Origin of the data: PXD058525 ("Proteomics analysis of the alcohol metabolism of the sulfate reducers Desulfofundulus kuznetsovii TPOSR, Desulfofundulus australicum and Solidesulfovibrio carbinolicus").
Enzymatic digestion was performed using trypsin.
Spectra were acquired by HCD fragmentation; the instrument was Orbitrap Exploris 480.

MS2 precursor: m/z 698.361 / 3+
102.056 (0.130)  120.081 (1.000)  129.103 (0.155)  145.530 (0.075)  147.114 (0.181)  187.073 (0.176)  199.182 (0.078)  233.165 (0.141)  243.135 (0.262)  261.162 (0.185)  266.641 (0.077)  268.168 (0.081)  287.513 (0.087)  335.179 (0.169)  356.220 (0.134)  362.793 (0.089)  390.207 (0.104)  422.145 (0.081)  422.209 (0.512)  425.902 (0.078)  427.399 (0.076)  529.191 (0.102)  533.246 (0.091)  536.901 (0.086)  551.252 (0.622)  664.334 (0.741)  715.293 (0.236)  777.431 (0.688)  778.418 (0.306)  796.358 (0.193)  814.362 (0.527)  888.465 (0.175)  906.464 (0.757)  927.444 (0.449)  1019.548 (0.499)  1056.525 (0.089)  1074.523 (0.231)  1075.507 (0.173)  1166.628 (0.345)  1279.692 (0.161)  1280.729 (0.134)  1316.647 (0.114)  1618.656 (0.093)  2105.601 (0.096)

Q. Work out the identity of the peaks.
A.
  147.114 y1
  335.179 y3
  422.209 y4
  551.252 y5
  664.334 y6
  777.431 y7
  906.464 y8
  1019.548 y9
  1166.628 y10
  1279.692 y11
  715.293 b8
  814.362 b9
  927.444 b10
  1074.523 b11
  1316.647 b13
  129.103 y1-18
  533.246 y5-18
  888.465 y8-18
  529.191 b6-18
  796.358 b9-18
  187.073 internal GE
  233.165 internal LF-28
  243.135 internal LE
  261.162 internal LF
  268.168 internal PAV
  356.220 internal LEL
  390.207 internal FLE
  102.056 immonium E
  120.081 immonium F

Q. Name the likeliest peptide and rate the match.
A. GSGETDPAVLFLELLESGMK, probability 99%

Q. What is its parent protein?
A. Alanine--tRNA ligase (alaS, A0A4P6HHZ8, Solidesulfovibrio carbinolicus), residues 440 to 459.

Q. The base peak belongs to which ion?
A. The m/z 120.081 peak is immonium F, meaning the immonium ion of phenylalanine.